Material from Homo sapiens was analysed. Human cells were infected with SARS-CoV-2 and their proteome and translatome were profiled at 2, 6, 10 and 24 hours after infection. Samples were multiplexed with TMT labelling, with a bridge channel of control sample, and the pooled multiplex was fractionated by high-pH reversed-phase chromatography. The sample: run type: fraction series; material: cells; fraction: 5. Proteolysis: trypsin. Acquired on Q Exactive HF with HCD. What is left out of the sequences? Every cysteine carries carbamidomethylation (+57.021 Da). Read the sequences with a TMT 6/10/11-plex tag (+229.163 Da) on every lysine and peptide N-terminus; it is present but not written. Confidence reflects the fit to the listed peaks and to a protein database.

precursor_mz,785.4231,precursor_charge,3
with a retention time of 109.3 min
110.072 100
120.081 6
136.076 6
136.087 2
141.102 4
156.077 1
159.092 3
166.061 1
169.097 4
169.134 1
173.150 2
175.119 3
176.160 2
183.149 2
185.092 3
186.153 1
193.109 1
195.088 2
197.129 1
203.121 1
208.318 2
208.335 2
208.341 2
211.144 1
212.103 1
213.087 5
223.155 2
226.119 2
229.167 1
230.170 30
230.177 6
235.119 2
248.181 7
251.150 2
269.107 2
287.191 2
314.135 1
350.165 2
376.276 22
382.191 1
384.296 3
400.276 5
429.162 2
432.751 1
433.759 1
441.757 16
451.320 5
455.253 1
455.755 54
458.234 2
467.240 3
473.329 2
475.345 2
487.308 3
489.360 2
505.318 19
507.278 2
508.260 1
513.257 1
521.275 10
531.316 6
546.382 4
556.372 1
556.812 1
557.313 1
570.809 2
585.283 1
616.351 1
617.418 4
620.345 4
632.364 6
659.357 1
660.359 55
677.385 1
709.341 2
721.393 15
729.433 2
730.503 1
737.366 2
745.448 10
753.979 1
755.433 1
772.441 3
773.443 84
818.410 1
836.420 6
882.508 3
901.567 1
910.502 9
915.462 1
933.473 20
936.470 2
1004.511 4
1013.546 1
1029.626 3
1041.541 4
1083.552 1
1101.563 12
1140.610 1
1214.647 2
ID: GLMELHMVLPAPDTDEK
Confidence in the match: secure, 99%
Molecular formula: C98[13C]8H174N22[15N]2O31S2; Calculated monoisotopic mass: 2353.2427 Da; Bonds covered: 16 of 16; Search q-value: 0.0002; From protein: Stalled ribosome sensor GCN1 (GCN1, Q92616); Organism: Homo sapiens; Precursor neutral mass: 2353.247 Da; Order not fixed by the main ion series: none
Assigned peaks:
m/z 376.276: y1
m/z 505.318: y2
m/z 620.345: y3
m/z 721.393: y4
m/z 836.420: y5
m/z 933.473: y6
m/z 467.240: y6++
m/z 1004.511: y7
m/z 1101.563: y8
m/z 1214.647: y9
m/z 287.191: b1
m/z 400.276: b2
m/z 531.316: b3
m/z 660.359: b4
m/z 773.443: b5
m/z 910.502: b6
m/z 455.755: b6++
m/z 1041.541: b7
m/z 521.275: b7++
m/z 1140.610: b8
m/z 570.809: b8++
m/z 487.308: y2-H2O
m/z 818.410: y5-H2O
m/z 915.462: y6-H2O
m/z 458.234: y6-H2O++
m/z 1083.552: y8-H2O
m/z 755.433: b5-H2O
m/z 632.364: a4
m/z 745.448: a5
m/z 882.508: a6
m/z 1013.546: a7
m/z 141.102: PA-CO internal
m/z 169.097: PA internal
m/z 183.149: LP-CO internal
m/z 185.092: PD-CO internal
m/z 211.144: LP internal
m/z 213.087: PD internal
m/z 223.155: LH-CO internal
m/z 251.150: LH internal
m/z 269.107: HM internal
m/z 314.135: PDT internal
m/z 382.191: LHM internal
m/z 429.162: PDTD internal
m/z 110.072: H immonium
m/z 230.170: cleaved tag